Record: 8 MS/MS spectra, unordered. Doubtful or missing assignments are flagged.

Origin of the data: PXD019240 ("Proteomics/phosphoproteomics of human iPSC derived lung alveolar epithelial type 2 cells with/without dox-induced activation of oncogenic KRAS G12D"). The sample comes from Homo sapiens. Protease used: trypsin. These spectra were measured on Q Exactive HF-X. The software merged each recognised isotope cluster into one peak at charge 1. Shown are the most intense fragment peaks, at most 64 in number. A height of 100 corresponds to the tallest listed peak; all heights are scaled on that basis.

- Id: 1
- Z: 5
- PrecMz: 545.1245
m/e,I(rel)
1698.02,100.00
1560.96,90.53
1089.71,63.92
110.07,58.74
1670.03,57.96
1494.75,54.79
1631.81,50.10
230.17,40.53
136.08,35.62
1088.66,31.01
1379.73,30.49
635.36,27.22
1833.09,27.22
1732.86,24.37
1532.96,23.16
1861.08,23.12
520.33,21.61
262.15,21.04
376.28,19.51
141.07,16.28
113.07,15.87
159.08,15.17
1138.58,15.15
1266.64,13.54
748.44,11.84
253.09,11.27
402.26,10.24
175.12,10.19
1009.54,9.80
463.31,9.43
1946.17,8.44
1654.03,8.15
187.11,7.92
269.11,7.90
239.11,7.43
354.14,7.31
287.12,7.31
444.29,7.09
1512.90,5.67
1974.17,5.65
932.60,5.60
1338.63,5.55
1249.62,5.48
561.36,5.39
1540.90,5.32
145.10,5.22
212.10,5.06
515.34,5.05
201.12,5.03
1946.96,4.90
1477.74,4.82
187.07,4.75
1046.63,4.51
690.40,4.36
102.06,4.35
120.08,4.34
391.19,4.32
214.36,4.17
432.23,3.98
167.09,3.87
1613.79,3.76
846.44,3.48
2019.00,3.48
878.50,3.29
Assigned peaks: 376.28 y1 +K(tmt), 463.31 y2 +S, 520.33 y3 +G, 635.36 y4 +N(deam), 748.44 y5 +L, 402.26 b2 +(tmt)-AT, 515.34 b3 +L, 846.44 b6 +SED, 1560.96 b8 +K(tmt)K(tmt), 1698.02 b9 +H, 1861.08 b10 +Y, 1974.17 b11 +I, 1532.96 a8, 1670.03 a9, 1833.09 a10, 1946.17 a11, 102.06 E immonium, 110.07 H immonium, 136.08 Y immonium, 230.17 cleaved tag
Best match: (tmt)-ATLSEDK(tmt)K(tmt)HYILN(deam)GSK(tmt)
Confidence in the match: 0.90

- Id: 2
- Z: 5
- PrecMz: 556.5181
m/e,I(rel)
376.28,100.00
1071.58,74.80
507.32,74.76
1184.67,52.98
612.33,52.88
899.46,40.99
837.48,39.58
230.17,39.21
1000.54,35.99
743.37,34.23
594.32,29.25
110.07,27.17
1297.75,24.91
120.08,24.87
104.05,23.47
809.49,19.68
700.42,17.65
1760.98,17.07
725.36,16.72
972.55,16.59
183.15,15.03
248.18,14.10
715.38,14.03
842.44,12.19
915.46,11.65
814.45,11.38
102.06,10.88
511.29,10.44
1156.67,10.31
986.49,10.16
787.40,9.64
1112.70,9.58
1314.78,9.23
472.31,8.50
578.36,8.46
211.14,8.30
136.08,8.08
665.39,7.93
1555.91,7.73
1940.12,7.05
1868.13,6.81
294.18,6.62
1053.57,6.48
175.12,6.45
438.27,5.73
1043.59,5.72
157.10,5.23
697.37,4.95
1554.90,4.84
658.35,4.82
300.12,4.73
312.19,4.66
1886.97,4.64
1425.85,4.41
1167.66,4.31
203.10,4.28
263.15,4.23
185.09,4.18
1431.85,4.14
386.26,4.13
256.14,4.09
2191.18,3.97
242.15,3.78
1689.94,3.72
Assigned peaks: 376.28 y1 +K(tmt), 507.32 y2 +M, 438.27 b2 +(tmt)-AH, 263.15 b3++ +S, 612.33 b4 +S, 743.37 b5 +M, 842.44 b6 +V, 899.46 b7 +G, 594.32 b4-H2O, 725.36 b5-H2O, 715.38 a5, 814.45 a6, 157.10 internal-VG, 104.05 M immonium, 110.07 H immonium, 120.08 F immonium, 230.17 cleaved tag
Best match: (tmt)-AHSSMVGVNLP(ox)QK(tmt)AGGFLMK(tmt) as its M+3 isotope
Confidence in the match: 0.70
Lower-ranked matches: something else - 0.30

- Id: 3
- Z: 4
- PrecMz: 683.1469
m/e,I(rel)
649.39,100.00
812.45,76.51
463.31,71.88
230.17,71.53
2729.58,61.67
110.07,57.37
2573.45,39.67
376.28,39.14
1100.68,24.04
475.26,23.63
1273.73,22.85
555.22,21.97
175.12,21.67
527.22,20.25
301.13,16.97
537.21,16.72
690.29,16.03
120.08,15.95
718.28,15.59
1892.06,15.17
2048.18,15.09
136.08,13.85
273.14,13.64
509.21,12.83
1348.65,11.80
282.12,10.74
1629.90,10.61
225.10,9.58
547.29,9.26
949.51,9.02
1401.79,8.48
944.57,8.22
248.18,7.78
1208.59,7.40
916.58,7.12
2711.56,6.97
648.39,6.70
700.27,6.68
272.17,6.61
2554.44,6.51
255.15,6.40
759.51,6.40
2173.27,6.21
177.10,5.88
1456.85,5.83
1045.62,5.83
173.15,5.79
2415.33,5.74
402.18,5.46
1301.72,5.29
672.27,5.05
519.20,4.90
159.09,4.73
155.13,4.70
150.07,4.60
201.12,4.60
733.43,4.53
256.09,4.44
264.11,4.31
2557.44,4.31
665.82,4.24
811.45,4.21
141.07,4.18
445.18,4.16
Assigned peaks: 175.12 y1 +R, 272.17 y2 +P, 1100.68 y7, 1456.85 y10 +QID, 944.57 b4, 1045.62 b5 +T, 1273.73 b7 +LN(deam), 1401.79 b8 +Q, 1629.90 b10 +ID, 2173.27 b13 +SVK(tmt), 255.15 y2-NH3, 916.58 a4, 2729.58 precursor, 110.07 H immonium, 136.08 Y immonium, 159.09 W immonium, 230.17 cleaved tag
Best match: (tmt)-GYK(tmt)HTLN(deam)QIDSVK(tmt)VWPR
Confidence in the match: 0.85
Lower-ranked matches: something else - 0.15

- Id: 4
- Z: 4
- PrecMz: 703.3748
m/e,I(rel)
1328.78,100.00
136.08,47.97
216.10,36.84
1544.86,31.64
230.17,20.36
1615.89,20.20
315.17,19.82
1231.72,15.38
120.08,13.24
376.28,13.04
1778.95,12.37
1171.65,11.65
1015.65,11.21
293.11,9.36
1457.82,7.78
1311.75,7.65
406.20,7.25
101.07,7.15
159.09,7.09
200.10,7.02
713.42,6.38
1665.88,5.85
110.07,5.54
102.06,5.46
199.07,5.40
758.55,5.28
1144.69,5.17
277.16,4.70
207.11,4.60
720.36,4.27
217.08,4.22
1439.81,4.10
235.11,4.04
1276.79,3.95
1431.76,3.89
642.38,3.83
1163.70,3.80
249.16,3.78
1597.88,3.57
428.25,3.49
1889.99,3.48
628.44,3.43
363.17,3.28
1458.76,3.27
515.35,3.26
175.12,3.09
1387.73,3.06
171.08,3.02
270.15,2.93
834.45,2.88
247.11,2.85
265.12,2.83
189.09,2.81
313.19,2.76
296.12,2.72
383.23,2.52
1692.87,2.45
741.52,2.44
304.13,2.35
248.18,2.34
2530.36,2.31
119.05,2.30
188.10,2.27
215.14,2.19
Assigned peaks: 376.28 y1 +K(tmt), 758.55 y4 +LLR, 1015.65 y6 +QE, 1144.69 y7 +E, 1231.72 y8 +S, 1328.78 y9 +P, 1457.82 y10 +E, 1544.86 y11 +S, 1615.89 y12 +A, 1778.95 y13 +Y, 216.10 b2 +TN, 315.17 b3 +V, 428.25 b4 +L, 720.36 b6 +YE, 515.35 y2-NH3, 628.44 y3-NH3, 741.52 y4-NH3, 1311.75 y9-NH3, 1439.81 y10-H2O, 1597.88 y12-H2O, 1889.99 y14-NH3, 199.07 b2-NH3, 188.10 a2, 189.09 internal-SE-CO, 200.10 internal-AQ, 207.11 internal-YA-CO, 217.08 internal-SE, 235.11 internal-YA, 249.16 internal-LY-CO, 265.12 internal-YE-CO, 277.16 internal-LY, 293.11 internal-YE, 313.19 internal-LAQ, 363.17 internal-AQY, 406.20 internal-LYE, 101.07 Q immonium, 102.06 E immonium, 136.08 Y immonium, 230.17 cleaved tag
Best match: TNVLYELAQYASEPSEQELLRK(tmt)
Confidence in the match: 0.99

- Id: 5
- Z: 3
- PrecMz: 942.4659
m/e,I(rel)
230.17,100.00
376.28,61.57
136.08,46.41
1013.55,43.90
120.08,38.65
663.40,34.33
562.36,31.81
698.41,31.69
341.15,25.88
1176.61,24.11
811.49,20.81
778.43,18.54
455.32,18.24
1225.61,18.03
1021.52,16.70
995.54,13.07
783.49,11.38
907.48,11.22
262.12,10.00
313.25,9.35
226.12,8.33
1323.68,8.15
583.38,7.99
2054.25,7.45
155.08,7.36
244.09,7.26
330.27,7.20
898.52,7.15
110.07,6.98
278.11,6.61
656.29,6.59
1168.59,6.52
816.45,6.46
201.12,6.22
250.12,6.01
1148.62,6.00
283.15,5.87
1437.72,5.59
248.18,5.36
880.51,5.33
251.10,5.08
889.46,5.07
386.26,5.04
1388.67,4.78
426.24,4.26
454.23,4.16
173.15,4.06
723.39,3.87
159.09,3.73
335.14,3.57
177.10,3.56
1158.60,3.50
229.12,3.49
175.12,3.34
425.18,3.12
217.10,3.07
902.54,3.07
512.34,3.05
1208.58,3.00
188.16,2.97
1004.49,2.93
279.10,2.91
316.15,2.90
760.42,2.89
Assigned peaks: 376.28 y1 +K(tmt), 562.36 y2 +W, 663.40 y3 +T, 778.43 y4 +D, 907.48 y5 +E, 1021.52 y6 +N, 1168.59 y7 +F, 1225.61 y8 +G, 1388.67 y9 +Y, 455.32 b2 +K(tmt)P, 512.34 b3 +G, 583.38 b4 +A, 698.41 b5 +D, 811.49 b6 +L, 898.52 b7 +S, 1013.55 b8 +D, 1176.61 b9 +Y, 1323.68 b10 +F, 1437.72 b11 +N, 760.42 y4-H2O, 889.46 y5-H2O, 1004.49 y6-NH3, 1208.58 y8-NH3, 880.51 b7-H2O, 995.54 b8-H2O, 1158.60 b9-H2O, 330.27 a1, 783.49 a6, 1148.62 a9, 155.08 internal-PG, 201.12 internal-LS, 226.12 internal-PGA, 229.12 internal-DL, 244.09 internal-NE, 250.12 internal-NY-CO, 251.10 internal-DY-CO, 262.12 internal-FN, 278.11 internal-NY, 279.10 internal-DY, 316.15 internal-DLS, 335.14 internal-NYG, 341.15 internal-PGAD, 425.18 internal-YFN, 454.23 internal-PGADL, 120.08 F immonium, 136.08 Y immonium, 159.09 W immonium, 230.17 cleaved tag
Best match: K(tmt)PGADLSDYFNYGFNEDTWK(tmt)
Confidence in the match: 0.99

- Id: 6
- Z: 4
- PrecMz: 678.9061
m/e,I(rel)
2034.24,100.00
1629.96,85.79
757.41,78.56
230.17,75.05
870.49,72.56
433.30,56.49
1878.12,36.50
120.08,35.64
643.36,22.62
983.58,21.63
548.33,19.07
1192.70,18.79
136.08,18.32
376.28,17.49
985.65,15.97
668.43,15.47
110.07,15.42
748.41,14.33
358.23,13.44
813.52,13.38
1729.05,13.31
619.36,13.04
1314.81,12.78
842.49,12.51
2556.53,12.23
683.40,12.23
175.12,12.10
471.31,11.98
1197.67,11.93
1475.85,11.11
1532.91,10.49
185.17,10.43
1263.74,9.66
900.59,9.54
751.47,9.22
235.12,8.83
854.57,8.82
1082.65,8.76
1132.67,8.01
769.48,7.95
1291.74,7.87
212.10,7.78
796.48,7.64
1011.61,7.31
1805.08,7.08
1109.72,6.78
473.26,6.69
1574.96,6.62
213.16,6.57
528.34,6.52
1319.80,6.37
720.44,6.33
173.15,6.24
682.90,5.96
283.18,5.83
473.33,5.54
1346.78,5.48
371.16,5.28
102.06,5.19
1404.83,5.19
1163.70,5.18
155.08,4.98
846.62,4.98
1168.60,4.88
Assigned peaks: 376.28 y1 +K(tmt), 433.30 y2 +G, 548.33 y3 +N(deam), 619.36 y4 +A, 748.41 y5 +E, 1319.80 y8 +K(tmt)TI, 1532.91 y11 +GGV, 1629.96 y12 +P, 358.23 b1 +(tmt)-Q, 471.31 b2 +I, 528.34 b3 +G, 643.36 b4 +D, 757.41 b5 +N, 870.49 b6 +L, 983.58 b7 +I, 1082.65 b8 +V, 473.26 y7-NH3++, 842.49 a6, 155.08 internal-PG, 185.17 internal-IV-CO, 212.10 internal-PGG, 213.16 internal-IV, 668.43 internal-PGGVK(tmt), 769.48 internal-PGGVK(tmt)T, 102.06 E immonium, 230.17 cleaved tag
Best match: (tmt)-QIGDNLIVPGGVK(tmt)TIEAN(deam)GK(tmt) as its M+1 isotope
Confidence in the match: 0.90

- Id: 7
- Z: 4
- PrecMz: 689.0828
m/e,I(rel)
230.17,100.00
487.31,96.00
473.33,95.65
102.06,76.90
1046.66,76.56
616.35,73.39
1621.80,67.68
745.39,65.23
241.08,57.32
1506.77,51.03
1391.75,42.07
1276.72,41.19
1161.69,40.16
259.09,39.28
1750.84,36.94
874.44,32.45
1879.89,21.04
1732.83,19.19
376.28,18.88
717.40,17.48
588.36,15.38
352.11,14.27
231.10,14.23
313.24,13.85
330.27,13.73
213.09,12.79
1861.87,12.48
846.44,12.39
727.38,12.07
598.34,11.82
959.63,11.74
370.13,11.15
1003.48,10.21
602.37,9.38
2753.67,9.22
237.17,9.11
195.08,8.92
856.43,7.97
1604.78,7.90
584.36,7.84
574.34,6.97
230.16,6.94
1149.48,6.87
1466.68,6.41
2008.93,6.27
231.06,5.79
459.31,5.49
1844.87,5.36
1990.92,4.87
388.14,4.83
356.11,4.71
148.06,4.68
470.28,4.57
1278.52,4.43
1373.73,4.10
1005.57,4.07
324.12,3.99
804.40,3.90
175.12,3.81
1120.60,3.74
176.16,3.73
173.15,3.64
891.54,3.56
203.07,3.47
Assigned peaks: 376.28 y1 +K(tmt), 473.33 y2 +P, 237.17 y2++, 602.37 y3 +E, 959.63 y4 +K(tmt), 1046.66 y5 +S, 1161.69 y6 +D, 1276.72 y7 +D, 1391.75 y8 +D, 1506.77 y9 +D, 1621.80 y10 +D, 1750.84 y11 +E, 1879.89 y12 +E, 2008.93 y13 +E, 487.31 b2 +(tmt)-KE, 616.35 b3 +E, 745.39 b4 +E, 874.44 b5 +E, 1003.48 b6 +E, 584.36 y3-H2O, 1373.73 y8-H2O, 1604.78 y10-NH3, 1732.83 y11-H2O, 1861.87 y12-H2O, 1990.92 y13-H2O, 470.28 b2-NH3, 598.34 b3-H2O, 727.38 b4-H2O, 856.43 b5-H2O, 330.27 a1, 459.31 a2, 588.36 a3, 717.40 a4, 846.44 a5, 203.07 internal-DS, 231.06 internal-DD, 231.10 internal-EE-CO, 241.08 internal-EE-H2O, 259.09 internal-EE, 370.13 internal-EEE-H2O, 388.14 internal-EEE, 574.34 internal-SK(tmt)E, 102.06 E immonium, 230.17 cleaved tag
Best match: (tmt)-KEEEEEEDDDDDSK(tmt)EPK(tmt)
Confidence in the match: 0.98

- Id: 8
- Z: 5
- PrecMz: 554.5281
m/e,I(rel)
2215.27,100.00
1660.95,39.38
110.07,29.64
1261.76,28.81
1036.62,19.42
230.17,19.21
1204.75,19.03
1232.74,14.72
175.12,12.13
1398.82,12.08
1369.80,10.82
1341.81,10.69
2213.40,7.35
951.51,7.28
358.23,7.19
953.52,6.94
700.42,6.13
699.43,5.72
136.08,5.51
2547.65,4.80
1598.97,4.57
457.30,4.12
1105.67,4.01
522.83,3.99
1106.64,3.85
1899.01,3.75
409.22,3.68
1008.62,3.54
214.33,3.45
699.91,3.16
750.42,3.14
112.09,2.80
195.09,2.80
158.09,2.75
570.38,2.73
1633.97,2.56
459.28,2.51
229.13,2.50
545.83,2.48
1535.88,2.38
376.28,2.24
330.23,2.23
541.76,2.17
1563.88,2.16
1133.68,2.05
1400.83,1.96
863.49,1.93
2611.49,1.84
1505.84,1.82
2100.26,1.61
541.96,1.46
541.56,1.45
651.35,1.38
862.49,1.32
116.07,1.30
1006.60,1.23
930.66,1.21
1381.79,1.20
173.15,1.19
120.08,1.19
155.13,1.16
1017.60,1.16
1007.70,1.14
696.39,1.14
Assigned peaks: 175.12 y1 +R, 1105.67 y7, 1204.75 y8 +V, 1261.76 y9 +G, 1398.82 y10 +H, 699.91 y10++, 1535.88 y11 +H, 358.23 b2 +(tmt)-GA, 459.28 b3 +T, 1036.62 b6 +YGK(tmt), 1133.68 b7 +P, 1232.74 b8 +V, 1369.80 b9 +H, 1563.88 b11 +HG, 158.09 y1-NH3, 229.13 y2-NH3, 1381.79 y10-NH3, 330.23 a2, 1008.62 a6, 1341.81 a9, 110.07 H immonium, 112.09 R-NH3 immonium, 120.08 F immonium, 136.08 Y immonium, 230.17 cleaved tag, 700.42 y10++ M+1
Best match: (tmt)-GATYGK(tmt)PVHHGVNQLK(tmt)FAR as its M+1 isotope
Confidence in the match: 0.99